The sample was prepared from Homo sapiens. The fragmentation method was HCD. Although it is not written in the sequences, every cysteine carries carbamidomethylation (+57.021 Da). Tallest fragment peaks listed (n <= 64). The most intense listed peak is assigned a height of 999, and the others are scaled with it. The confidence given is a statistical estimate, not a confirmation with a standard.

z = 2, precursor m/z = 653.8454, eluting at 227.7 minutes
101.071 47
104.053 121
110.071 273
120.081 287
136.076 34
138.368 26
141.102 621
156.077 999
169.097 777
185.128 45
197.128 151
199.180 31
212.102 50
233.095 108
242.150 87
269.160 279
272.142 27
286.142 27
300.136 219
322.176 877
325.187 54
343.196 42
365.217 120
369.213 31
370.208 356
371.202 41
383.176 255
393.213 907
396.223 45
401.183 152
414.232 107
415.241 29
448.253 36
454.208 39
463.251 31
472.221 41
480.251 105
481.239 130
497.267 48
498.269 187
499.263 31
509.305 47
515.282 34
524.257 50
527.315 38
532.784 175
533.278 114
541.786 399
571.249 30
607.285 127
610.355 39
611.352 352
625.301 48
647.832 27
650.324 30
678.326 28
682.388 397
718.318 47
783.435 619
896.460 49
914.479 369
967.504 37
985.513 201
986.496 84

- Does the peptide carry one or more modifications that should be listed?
  Yes, cyclisation to pyroglutamate on the N-terminus.

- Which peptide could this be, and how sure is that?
  [-17.0265]-QLPAMTALQTLH
Confidence in the match: 99%

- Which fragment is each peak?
  y1 = 156.077 | b4 = 393.213 | b3 = 322.176 | int PA = 169.097 | int PA-CO = 141.102 | y7 = 783.435 | y10++ = 541.786 | y6 = 682.388 | y8 = 914.479 | y3 = 370.208 | y5 = 611.352 | y2 = 269.160 | Imm-H = 110.071 | int PAM = 300.136 | y9 = 985.513 | y4 = 498.269 | y10-H2O++ = 532.784 | int PAMT = 401.183 | a2 = 197.128 | y4-NH3 = 481.239 | b6-H2O = 607.285 | Imm-M = 104.053 | a4 = 365.217 | y10-NH3++ = 533.278 | int MT = 233.095 | int TALQ = 414.232 | int LQ = 242.150 | int LQT-H2O = 325.187 | b5 = 524.257 | y8-H2O = 896.460 | b6 = 625.301 | Imm-Q = 101.071 | int AL = 185.128 | int LQT = 343.196 | int PAMTA = 472.221 | y9-H2O = 967.504 | b7-H2O = 678.326

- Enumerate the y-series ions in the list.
  y1, y2, y3, y4, y5, y6, y7, y8, y9 and y10.

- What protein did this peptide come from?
  Protein flightless-1 homolog (FLII, Q13045), residues 193 to 204.